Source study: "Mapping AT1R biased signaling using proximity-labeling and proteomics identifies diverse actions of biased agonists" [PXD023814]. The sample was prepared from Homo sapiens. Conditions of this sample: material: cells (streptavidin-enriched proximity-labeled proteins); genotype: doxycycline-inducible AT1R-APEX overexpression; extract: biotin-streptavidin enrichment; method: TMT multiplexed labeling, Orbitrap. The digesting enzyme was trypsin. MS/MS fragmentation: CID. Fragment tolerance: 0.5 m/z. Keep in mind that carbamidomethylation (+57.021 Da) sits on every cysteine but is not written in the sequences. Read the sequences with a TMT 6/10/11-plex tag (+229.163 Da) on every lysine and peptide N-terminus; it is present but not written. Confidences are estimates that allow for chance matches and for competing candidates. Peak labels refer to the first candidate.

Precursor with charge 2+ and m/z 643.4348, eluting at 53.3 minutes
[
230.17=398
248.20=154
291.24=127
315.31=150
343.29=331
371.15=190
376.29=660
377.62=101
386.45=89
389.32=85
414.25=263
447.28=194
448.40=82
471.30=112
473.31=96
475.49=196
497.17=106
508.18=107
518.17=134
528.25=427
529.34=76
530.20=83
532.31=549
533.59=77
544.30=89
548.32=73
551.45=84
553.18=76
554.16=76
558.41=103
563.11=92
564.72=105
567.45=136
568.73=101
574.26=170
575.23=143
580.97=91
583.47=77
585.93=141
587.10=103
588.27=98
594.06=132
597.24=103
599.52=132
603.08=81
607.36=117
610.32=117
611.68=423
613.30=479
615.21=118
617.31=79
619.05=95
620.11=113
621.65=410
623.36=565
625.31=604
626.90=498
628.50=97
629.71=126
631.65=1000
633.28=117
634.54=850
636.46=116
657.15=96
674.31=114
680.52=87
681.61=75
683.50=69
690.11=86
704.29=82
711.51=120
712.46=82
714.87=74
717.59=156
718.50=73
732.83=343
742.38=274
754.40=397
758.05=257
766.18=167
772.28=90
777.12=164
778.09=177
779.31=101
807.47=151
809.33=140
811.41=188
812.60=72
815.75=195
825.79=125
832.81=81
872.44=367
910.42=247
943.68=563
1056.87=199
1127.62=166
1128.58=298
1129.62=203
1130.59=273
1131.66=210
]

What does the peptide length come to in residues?
9 residues in total.

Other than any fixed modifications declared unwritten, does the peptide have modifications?
No, none.

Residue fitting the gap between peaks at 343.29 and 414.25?
The gap comes to 70.96. The residue that fits is alanine (A), residue mass 71.04.

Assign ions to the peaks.
315.31 [a(1)], 343.29 [b(1)], 376.29 [y(1)], 414.25 [b(2)], 471.30 [b(3)], 528.25 [b(4)], 529.34 [b(4) iso1], 532.31 [y(3)], 623.36 [b(5)-H2O], 634.54 [precursor-H2O++], 754.40 [b(6)], 811.41 [b(7)], 812.60 [b(7) iso1], 872.44 [y(7)], 910.42 [b(8)], 943.68 [y(8)]

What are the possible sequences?
LAGGIIGVK
Probability correct: 0.99

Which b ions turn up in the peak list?
b1, b2, b3, b4, b6, b7 and b8.